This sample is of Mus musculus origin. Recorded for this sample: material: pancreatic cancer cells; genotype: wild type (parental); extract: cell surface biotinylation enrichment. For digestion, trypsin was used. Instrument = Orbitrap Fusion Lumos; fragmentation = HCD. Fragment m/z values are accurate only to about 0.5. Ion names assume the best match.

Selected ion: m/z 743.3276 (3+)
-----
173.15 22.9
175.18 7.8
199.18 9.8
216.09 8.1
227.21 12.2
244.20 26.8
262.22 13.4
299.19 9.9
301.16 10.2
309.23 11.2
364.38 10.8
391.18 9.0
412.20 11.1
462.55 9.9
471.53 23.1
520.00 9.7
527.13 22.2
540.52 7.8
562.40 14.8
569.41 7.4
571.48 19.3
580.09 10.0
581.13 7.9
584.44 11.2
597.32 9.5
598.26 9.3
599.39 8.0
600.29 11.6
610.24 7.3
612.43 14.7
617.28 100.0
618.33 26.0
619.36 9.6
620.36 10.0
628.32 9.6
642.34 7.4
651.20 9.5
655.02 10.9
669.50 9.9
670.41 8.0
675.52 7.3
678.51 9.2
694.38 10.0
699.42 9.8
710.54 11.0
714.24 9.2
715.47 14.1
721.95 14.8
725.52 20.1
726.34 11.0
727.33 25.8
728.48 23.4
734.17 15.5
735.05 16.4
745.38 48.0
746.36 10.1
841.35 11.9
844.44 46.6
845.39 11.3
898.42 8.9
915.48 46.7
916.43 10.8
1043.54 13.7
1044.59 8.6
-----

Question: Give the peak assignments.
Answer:
mz,ion
175.18,y1
262.22,y2
391.18,y3
617.28,y5
309.23,y5^2+
745.38,y6
844.44,y7
915.48,y8
1043.54,y9
694.38,y12^2+
173.15,b2
527.13,b6
841.35,b9
600.29,y5-NH3
727.33,y6-H2O
898.42,y8-NH3
584.44,b12-H2O^2+
216.09,a3
244.20,b3 or y2-H2O
618.33,y5 isotope
746.36,y6 isotope
845.39,y7 isotope
916.43,y8 isotope
1044.59,y9 isotope

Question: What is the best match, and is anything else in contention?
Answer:
#1 DGAPEGQDAENTQAVQPEESR (prob. 99%)

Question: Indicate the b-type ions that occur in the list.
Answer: b2, b6 and b9.